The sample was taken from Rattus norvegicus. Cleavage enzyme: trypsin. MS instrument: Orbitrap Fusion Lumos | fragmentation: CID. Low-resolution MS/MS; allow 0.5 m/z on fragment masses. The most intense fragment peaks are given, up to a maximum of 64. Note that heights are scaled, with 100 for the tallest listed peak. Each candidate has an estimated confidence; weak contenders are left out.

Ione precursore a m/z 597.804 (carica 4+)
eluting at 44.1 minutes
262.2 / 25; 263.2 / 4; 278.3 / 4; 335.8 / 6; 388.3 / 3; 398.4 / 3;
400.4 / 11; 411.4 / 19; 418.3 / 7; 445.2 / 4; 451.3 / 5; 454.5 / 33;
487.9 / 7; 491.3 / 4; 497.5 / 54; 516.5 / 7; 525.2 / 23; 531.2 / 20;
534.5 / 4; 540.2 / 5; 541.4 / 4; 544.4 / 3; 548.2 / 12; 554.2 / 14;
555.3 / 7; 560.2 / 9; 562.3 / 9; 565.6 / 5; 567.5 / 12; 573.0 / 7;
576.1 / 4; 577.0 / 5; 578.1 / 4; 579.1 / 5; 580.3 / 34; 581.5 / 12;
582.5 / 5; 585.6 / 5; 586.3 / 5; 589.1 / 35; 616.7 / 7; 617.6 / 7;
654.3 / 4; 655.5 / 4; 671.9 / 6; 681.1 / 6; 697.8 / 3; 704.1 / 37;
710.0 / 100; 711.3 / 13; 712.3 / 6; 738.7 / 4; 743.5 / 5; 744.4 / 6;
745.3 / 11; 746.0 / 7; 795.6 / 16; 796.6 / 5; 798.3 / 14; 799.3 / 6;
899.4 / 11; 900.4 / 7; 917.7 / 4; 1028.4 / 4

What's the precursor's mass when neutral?
Evaluating 4 × (m/z − 1.00728) gives 2387.187 Da.

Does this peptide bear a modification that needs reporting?
Yes, the peptide has a TMTpro tag on the N-terminus and a TMTpro tag on K5.

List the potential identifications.
[+304.2071]-LHDEK[+304.2071]EETSGNYDSR
Chance of being right: 0.99
Other candidates: none close

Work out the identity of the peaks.
262.2 y_2; 400.4 b_4^2; 418.3 b_1; 497.5 b_7^3; 540.2 y_4; 560.2 b_9^3; 654.3 y_5; 710.0 b_13^3; 711.3 y_6; 712.3 y_6 isotope; 745.3 b_7^2; 795.6 y_11^2; 798.3 y_7; 899.4 y_8; 900.4 y_8 isotope; 1028.4 y_9